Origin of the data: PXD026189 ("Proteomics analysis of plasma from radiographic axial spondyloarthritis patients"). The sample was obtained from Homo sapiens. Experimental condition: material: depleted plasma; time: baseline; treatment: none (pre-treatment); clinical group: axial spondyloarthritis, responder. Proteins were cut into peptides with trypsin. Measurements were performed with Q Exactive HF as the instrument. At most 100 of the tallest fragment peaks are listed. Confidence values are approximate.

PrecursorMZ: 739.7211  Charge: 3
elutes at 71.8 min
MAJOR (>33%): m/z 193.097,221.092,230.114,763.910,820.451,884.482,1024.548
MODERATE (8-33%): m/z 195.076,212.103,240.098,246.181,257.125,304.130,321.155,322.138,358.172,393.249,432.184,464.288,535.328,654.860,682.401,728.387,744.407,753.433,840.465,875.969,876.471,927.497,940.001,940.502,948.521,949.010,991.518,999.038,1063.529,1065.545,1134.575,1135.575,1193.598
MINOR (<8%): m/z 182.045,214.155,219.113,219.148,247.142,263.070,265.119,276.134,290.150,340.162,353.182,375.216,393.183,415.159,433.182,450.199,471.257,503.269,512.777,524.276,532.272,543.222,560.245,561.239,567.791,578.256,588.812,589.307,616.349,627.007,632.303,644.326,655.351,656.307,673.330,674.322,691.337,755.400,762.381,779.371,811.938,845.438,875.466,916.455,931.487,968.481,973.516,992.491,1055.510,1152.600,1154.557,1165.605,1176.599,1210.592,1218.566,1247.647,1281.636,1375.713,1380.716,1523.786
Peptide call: GYTQQLAFRQPSSAFAAFVK
Confidence in the match: confident, 99%
Formula: C103H153N27O28; Monoisotopic mass: 2216.1378 Da; Precursor mass error: +1.6 ppm; Intensity explained: 76%; Backbone bonds with an ion: 17 of 19; Species: Homo sapiens; Observed mass: 2216.141 Da; Residues whose order the peaks leave open: G1-Y2, V19-K20
Interpreted peaks: 246.181 y2, 393.249 y3, 464.288 y4, 535.328 y5, 682.401 y6, 753.433 y7, 840.465 y8, 927.497 y9, 1024.548 y10, 512.777 y10^2, 1152.600 y11, 654.860 y12^2, 728.387 y13^2, 763.910 y14^2, 820.451 y15^2, 884.482 y16^2, 948.521 y17^2, 999.038 y18^2, 221.092 b2, 322.138 b3, 450.199 b4, 578.256 b5, 691.337 b6, 762.381 b7, 1065.545 b9, 1193.598 b10, 1134.575 y11-H2O, 1135.575 y11-NH3, 567.791 y11-H2O^2, 755.400 y14-NH3^2, 811.938 y15-NH3^2, 875.466 y16-H2O^2, 875.969 y16-NH3^2, 940.001 y17-NH3^2, 304.130 b3-H2O, 432.184 b4-H2O, 560.245 b5-H2O, 561.239 b5-NH3, 673.330 b6-H2O, 674.322 b6-NH3, 524.276 b9-H2O^2, 1176.599 b10-NH3, 193.097 a2, 1165.605 a10, 212.103 int TQ-H2O, 219.113 int AF, 230.114 int TQ, 257.125 int QQ, 265.119 int YT, 290.150 int AFA, 340.162 int TQQ-H2O, 358.172 int TQQ, 375.216 int AFR, 471.257 int TQQL, 503.269 int AFRQ, 876.471 y16-NH3^2 13C, 940.502 y17-NH3^2 13C